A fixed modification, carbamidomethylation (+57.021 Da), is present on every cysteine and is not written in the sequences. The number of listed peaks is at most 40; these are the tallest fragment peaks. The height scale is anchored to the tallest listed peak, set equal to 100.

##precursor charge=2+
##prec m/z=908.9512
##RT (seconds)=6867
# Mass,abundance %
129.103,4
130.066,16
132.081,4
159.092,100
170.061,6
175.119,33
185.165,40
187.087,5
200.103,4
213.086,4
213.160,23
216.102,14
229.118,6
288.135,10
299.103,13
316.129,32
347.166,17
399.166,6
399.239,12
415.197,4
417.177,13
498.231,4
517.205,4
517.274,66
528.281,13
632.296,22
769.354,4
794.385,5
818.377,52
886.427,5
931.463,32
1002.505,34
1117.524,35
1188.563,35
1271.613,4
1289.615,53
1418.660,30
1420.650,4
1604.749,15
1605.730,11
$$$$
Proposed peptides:
* LVWETADAIWDGLGDR: very high
Mods: none | Monoisotopic mass: 1815.8792 Da | Precursor error: +4.8 ppm | Intensity explained: 87% | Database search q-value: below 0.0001 | From protein: RpsU-divergently transcribed protein (Pden_2268, A1B4B6) | Position in protein: 115-130 | Organism: Paracoccus denitrificans
Explained peaks: 159.092 is imm W; 517.274 is y5; 1289.615 is y12; 818.377 is y7; 185.165 is a2; 1188.563 is y11; 1117.524 is y10; 1002.505 is y9; 175.119 is y1; 931.463 is y8; 316.129 is internal-WE; 1418.660 is y13; 213.160 is b2; 632.296 is y6; 347.166 is y3; 1604.749 is y14; 417.177 is internal-WET; 528.281 is b4; 399.239 is b3; 288.135 is internal-WE-CO; 399.166 is internal-WET-H2O; 886.427 is b8; 415.197 is internal-VWE; 1271.613 is y12-H2O

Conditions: The biological source of the sample is Paracoccus denitrificans PD1222. Conditions of this sample: strain: PD1222; material: cells; time: mid-exponential phase; extract: SDS lysate, tryptic peptides (SP3). The protein sample was treated with trypsin for digestion. Note that the instrument was Q Exactive.